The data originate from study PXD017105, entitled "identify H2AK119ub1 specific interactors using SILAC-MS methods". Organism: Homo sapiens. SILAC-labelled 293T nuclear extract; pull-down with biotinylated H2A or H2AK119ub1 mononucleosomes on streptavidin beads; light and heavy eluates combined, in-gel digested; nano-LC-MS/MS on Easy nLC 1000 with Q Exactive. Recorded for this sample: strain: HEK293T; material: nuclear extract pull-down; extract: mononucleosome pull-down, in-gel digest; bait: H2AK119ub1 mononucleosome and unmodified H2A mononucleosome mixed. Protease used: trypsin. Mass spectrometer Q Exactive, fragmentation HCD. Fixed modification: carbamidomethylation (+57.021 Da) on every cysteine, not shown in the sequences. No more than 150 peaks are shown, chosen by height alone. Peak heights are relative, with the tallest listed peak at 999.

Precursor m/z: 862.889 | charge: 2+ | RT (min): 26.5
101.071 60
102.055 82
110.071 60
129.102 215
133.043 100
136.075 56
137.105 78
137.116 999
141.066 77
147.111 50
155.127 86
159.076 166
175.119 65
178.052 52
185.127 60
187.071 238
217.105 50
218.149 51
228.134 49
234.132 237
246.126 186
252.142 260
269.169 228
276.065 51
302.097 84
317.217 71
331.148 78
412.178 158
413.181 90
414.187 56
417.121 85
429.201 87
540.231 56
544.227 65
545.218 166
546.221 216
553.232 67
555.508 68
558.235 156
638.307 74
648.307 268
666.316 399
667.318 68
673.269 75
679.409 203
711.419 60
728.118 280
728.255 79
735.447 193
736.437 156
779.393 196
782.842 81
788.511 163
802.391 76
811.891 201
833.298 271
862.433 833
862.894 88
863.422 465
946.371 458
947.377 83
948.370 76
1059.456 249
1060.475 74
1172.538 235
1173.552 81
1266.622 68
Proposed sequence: GEDDK[Label:13C(6)15N(2)]LILCDECNK[Label:13C(6)15N(2)] (confidence 90%)
PTMs: a heavy SILAC label on K5 and a heavy SILAC label on K14
Calculated mass: 1723.7728 Da
Matched intensity: 51%
Cleavages seen: 12 of 13
Species: Homo sapiens
Neutral mass: 1723.763 Da
Residues whose order the peaks leave open: G1-E2
Assignments:
mz,ion
155.127,y1
269.169,y2
429.201,y3
558.235,y4
673.269,y5
833.298,y6
946.371,y7
1059.456,y8
1172.538,y9
187.071,b2
302.097,b3
417.121,b4
553.232,b5
666.316,b6
779.393,b7
137.116,y1-H2O
252.142,y2-NH3
412.178,y3-NH3
540.231,y4-H2O
648.307,b6-H2O
159.076,a2
862.894,prec^2+
276.065,internal-CD
102.055,E immonium
133.043,C(cam) immonium
413.181,y3-NH3 isotope
667.318,b6 isotope
947.377,y7 isotope